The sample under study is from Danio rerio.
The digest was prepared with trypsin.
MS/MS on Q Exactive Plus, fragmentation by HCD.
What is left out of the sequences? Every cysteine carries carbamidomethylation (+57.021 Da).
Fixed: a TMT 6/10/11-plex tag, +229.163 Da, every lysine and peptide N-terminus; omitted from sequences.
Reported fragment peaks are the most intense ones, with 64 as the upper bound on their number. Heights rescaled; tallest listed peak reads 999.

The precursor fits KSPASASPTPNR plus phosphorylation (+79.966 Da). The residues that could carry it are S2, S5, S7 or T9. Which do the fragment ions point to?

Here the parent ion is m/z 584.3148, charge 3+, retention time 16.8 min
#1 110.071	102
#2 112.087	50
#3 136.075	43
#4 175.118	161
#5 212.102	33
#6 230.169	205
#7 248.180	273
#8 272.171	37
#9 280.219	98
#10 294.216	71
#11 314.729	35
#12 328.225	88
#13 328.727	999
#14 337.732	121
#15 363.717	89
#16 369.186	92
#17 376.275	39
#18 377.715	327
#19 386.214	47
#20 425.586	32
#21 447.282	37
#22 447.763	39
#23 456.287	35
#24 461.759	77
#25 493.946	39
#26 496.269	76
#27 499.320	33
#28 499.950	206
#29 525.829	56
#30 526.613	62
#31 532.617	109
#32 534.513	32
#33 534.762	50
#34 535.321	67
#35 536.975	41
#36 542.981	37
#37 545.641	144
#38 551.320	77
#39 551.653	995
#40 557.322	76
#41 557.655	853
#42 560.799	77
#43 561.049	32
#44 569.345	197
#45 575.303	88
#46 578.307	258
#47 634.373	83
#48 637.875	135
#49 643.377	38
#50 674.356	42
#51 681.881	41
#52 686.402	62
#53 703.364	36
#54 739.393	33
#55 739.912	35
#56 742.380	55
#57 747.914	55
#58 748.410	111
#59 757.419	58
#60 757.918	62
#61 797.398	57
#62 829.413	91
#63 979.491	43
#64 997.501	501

The residue carrying it is S2: KS[Phospho]PASASPTPNR. When tested against b2^2 at 377.715, y8 at 829.413 and y10 at 997.501, the placement at S2 holds and the placement at S5 does not. On the basis of b2^2 at 377.715, y8 at 829.413 and y10 at 997.501, the site that fits is S2, not S7. Fits S2, not T9: b2^2 at 377.715, y8 at 829.413 and y10 at 997.501.

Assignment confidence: very high
Explained peaks: 112.087: imm(R-NH3) | 175.118: y1 | 212.102: int PN | 230.169: whole tag | 294.216: b1^2 | 328.727: b2-H3PO4^2 | 369.186: y3-NH3 | 377.715: b2^2 | 386.214: y3 | 456.287: b5-H3PO4^2 | 461.759: b4^2 | 496.269: b5-H2O^2 | 535.321: b7-H3PO4^2 | 551.653: precursor-H3PO4^3 | 575.303: b7-H2O^2 | 578.307: precursor-H2O^3 | 634.373: b9-H3PO4^2 | 674.356: b9-H2O^2 | 739.912: b11-H3PO4^2 | 742.380: y7 | 829.413: y8 | 979.491: y10-H2O | 997.501: y10